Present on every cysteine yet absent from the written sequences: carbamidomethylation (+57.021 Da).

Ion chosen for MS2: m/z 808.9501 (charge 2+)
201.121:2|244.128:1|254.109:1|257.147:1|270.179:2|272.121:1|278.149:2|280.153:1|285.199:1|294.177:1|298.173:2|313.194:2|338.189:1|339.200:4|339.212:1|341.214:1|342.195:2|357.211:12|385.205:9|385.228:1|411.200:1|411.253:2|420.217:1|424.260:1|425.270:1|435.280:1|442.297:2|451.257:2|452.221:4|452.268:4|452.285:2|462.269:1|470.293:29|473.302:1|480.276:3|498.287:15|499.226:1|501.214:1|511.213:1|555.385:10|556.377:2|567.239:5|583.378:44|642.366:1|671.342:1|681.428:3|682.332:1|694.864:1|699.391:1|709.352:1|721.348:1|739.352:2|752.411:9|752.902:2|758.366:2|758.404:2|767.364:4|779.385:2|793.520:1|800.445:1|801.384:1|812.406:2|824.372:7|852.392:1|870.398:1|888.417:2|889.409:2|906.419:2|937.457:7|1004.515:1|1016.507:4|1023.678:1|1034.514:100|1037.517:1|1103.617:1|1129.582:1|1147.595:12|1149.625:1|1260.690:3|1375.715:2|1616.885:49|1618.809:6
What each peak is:
  278.149 y2 +MK
  452.221 y4 +SS
  567.239 y5 +D
  767.364 y7 +SI
  824.372 y8 +G
  937.457 y9 +L
  1034.514 y10 +P
  1147.595 y11 +L
  1260.690 y12 +L
  1375.715 y13 +D
  752.411 y14^2 +K
  357.211 b3 +IKD
  470.293 b4 +L
  583.378 b5 +L
  793.520 b7 +PL
  1016.507 y10-H2O
  1129.582 y11-H2O
  339.200 b3-H2O
  452.285 b4-H2O
  442.297 a4
  555.385 a5
  800.445 precursor-NH3^2
  1616.885 precursor
  201.121 int SI
  244.128 int KD
Best hit: IKDLLPLGSIDSSMK
Match confidence: 0.99
Modifications: none; Elemental formula: C71H125N17O23S; Calculated mass: 1615.8855 Da; Error: +0.1 ppm; Matched intensity: 74%; Backbone bonds with an ion: 11 of 14; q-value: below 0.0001; From protein: Serpin domain-containing protein (A0A8C2CTU4); Residues: 151-165; Precursor neutral mass: 1615.886 Da; Order not shown by the fragments: S9-I10, M14-K15

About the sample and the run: enzyme=trypsin. The mass spectrometer used for acquisition was timsTOF Pro.